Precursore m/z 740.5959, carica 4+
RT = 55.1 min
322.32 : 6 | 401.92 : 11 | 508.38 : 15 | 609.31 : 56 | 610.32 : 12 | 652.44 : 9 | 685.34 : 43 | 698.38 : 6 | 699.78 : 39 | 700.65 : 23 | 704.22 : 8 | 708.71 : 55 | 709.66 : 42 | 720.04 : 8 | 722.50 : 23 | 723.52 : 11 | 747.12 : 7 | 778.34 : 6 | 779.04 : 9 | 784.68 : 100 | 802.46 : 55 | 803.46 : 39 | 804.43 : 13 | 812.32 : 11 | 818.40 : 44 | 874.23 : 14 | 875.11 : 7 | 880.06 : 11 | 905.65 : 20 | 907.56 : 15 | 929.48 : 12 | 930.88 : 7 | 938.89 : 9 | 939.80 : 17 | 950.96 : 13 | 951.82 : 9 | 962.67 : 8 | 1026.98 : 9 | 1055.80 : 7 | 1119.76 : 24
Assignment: ITHADGGSETIELNHSM[Oxidation]NEGQITWFR
Confidence: 0.99
Competing matches: none close
Modifications: oxidation on M17
Calculated monoisotopic mass: 2958.3566 Da
Precursor mass error: -0.7 ppm
Intensity explained: 55%
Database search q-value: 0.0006
Precursor neutral mass: 2958.354 Da
Fragment ions: y2 (322.32); y3 (508.38); y4 (609.31); y5 (722.50); y7 (907.56); y15++ (939.80); b7 (652.44); b14++ (720.04); b17++ (905.65); b18++ (962.67); b19++ (1026.98); b19+++ (685.34); b20++ (1055.80); b20+++ (704.22); b21++ (1119.76); b21+++ (747.12); b22+++ (784.68); b25+++ (929.48); y13++ or b23+++ (818.40); y4 13C (610.32); y5 13C (723.52)

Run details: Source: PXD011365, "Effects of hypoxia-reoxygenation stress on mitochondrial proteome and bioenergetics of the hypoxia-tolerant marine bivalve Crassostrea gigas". The material is from Magallana gigas. Sample conditions: material: gill mitochondria. Peptides were generated by digestion with trypsin. Fragment ions were generated by CID. Fragment masses are of low resolution, good to about 0.5 m/z.